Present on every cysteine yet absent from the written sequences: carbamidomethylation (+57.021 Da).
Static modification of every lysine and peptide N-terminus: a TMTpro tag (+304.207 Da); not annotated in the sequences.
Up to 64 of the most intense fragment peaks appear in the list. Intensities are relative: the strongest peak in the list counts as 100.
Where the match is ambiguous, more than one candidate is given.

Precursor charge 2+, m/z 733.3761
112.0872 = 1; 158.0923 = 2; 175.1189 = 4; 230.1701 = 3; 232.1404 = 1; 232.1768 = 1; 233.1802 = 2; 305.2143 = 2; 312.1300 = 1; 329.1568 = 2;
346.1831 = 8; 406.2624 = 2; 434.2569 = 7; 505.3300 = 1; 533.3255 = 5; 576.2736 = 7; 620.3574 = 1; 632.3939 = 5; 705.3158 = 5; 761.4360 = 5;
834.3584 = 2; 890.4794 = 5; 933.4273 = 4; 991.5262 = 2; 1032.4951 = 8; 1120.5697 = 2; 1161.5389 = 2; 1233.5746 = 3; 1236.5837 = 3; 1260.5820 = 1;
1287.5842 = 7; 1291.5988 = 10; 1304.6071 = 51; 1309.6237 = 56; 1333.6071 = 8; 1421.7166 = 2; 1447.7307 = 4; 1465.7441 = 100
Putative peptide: EVVEETENGR
Confidence: 99%
Chemical formula: C54[13C]7H101N15[15N]2O24; Calculated monoisotopic mass: 1464.7381 Da; Mass error: -0.3 ppm; Intensity explained: 54%; Cleavages seen: 9 of 9; Species: Python bivittatus; Observed mass: 1464.738 Da; Residues whose order the peaks leave open: none
Marked peaks:
* 175.1189 = y1
* 232.1404 = y2
* 346.1831 = y3
* 576.2736 = y5
* 705.3158 = y6
* 834.3584 = y7
* 933.4273 = y8
* 1032.4951 = y9
* 434.2569 = b1
* 533.3255 = b2
* 632.3939 = b3
* 761.4360 = b4
* 890.4794 = b5
* 991.5262 = b6
* 1120.5697 = b7
* 158.0923 = y1-NH3
* 329.1568 = y3-NH3
* 406.2624 = a1
* 505.3300 = a2
* 1465.7441 = parent
* 112.0872 = R-NH3 immonium
* 305.2143 = whole tag

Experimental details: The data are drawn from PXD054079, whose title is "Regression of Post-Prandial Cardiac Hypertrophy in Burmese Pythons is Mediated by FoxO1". In terms of species, the sample is from Python bivittatus. Conditions of this sample: material: heart ventricle tissue; mixed: pooled feeding timepoints (TMT multiplex). The peptides result from digestion with trypsin. Acquisition instrument: Q Exactive HF-X. Peaks come from MaxQuant's processed lists, in which most multiply charged fragments are given as 1+.